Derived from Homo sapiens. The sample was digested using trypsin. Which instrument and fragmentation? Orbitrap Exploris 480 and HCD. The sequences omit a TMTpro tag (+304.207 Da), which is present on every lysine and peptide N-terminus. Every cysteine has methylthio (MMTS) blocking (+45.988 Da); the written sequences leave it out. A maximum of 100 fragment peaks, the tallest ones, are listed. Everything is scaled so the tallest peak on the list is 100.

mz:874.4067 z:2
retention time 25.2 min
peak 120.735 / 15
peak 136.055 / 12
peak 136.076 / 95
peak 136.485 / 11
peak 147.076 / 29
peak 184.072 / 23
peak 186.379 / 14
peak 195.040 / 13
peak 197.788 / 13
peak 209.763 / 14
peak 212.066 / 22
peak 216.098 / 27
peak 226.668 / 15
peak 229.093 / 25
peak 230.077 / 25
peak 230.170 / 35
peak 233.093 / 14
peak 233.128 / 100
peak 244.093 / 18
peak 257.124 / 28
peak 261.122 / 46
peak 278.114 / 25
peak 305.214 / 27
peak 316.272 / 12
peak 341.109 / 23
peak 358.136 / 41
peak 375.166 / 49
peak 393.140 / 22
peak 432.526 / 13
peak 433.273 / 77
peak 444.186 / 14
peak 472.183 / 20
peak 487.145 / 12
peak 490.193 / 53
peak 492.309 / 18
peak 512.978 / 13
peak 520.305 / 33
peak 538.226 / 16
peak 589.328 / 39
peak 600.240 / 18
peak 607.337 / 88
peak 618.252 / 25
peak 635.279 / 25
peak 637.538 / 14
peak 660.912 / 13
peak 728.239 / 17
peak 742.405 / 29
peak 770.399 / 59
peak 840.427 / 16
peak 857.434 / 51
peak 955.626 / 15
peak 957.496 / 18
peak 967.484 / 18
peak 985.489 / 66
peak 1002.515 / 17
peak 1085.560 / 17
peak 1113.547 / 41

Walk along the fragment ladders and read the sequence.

Converting the precursor at m/z 874.4067 (2+) to neutral mass gives 1746.799 Da.

y-ion series, C-terminus onward, starting at 19.018 (water plus a proton):
y1 147.076: +128.058 = Q
y2 261.122: +114.046 = N
y3 375.166: +114.044 = N
y4 538.226: +163.060 = Y
y5 635.279: +97.053 = P
Last y ion to whole peptide (MH+): 1112.53 = a gap, left open

The b-ion series, read from the N-terminus, with a start of 1.007 (one proton):
b1 433.273: +432.266 = Q with the terminal +304.21
b2 520.305: +87.032 = S
b3 607.337: +87.032 = S
b4 770.399: +163.062 = Y
b5 857.434: +87.035 = S
b6 985.489: +128.055 = Q
b7 1113.547: +128.058 = Q

Match = QSSYSQQPYNNQ, mass (calc.) = 1746.813 Da.

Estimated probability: 99%
Ion assignments: 136.076 [Imm-Y], 147.076 [y1], 216.098 [int. SQ], 229.093 [int. NN], 244.093 [y2-17], 257.124 [int. QQ], 261.122 [y2], 278.114 [int. YN], 305.214 [tag ion], 358.136 [y3-17], 375.166 [y3], 433.273 [b1], 492.309 [a2], 520.305 [b2], 538.226 [y4], 589.328 [b3-18], 607.337 [b3], 618.252 [y5-17], 635.279 [y5], 742.405 [a4], 770.399 [b4], 857.434 [b5], 957.496 [a6], 967.484 [b6-18], 985.489 [b6], 1085.560 [a7], 1113.547 [b7]